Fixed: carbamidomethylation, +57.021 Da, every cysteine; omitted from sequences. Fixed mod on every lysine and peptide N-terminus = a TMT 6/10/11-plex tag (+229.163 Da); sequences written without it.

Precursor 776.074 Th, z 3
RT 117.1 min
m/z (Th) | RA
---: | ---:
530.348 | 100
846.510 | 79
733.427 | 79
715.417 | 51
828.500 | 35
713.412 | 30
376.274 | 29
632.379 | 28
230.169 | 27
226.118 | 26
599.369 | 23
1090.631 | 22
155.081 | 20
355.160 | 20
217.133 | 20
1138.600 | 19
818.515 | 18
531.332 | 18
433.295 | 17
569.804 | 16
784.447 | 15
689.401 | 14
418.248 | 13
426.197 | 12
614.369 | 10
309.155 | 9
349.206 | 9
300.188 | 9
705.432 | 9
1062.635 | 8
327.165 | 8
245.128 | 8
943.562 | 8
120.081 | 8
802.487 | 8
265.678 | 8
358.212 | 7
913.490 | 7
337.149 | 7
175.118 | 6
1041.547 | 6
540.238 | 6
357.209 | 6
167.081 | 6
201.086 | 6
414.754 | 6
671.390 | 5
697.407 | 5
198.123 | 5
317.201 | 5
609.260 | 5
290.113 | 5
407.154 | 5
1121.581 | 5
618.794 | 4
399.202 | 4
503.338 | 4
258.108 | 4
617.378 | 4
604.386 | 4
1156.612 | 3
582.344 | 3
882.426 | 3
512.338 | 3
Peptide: STLTTLPFPGAEANS(ph)PGK (99%)
PTMs: phosphorylation on S15; Monoisotopic mass: 2325.2023 Da; Source protein: Macrophage immunometabolism regulator (MACIR, Q96GV9); Position in protein: 11-28; Species: Homo sapiens; Measured neutral mass: 2325.200 Da
Assigned peaks: 120.081: imm. F | 155.081: int(PG) | 201.086: int(AE) | 217.133: int(PF-CO) | 226.118: int(PGA) | 230.169: intact tag | 245.128: int(PF) | 258.108: int(GAE) | 265.678: y3++ | 300.188: y4-H3PO4++ | 317.201: b1 | 355.160: int(PGAE) | 357.209: y5-H3PO4++ | 358.212: int(LPF) | 376.274: y1 | 399.202: int(PFPG) | 418.248: b2 | 426.197: int(PGAEA) | 433.295: y2 | 503.338: a3 | 512.338: y3-H2O | 530.348: y3 | 531.332: b3 | 540.238: int(PGAEAN) | 569.804: y10-H3PO4++ | 599.369: y4-H3PO4 | 604.386: a4 | 614.369: b4-H2O | 618.794: y10++ | 632.379: b4 | 705.432: a5 | 713.412: y5-H3PO4 | 715.417: b5-H2O | 733.427: b5 | 784.447: y6-H3PO4 | 818.515: a6 | 828.500: b6-H2O | 846.510: b6 | 882.426: y6 | 913.490: y7-H3PO4 | 943.562: b7 | 1041.547: y9-H3PO4 | 1062.635: a8 | 1090.631: b8 | 1138.600: y10-H3PO4

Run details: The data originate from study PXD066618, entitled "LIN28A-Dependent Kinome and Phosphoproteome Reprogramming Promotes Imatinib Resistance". Derived from Homo sapiens. SP3 cleanup, LysC/trypsin digestion, TMT-11plex labelling with pervanadate-treated pTyr booster channel; SH2-superbinder pTyr enrichment then Ti4+-IMAC pSer/pThr enrichment; high-pH reversed-phase fractionation; nanoLC C18 on a Q Exactive Plus in DDA mode. Recorded for this sample: material: cells; medium: IMDM with GlutaMAX and 10% fetal bovine serum; extract: pSer/pThr phosphopeptides (Ti4+-IMAC). Peptides were generated by digestion with trypsin. Fragment spectra were generated by HCD and measured on Q Exactive Plus.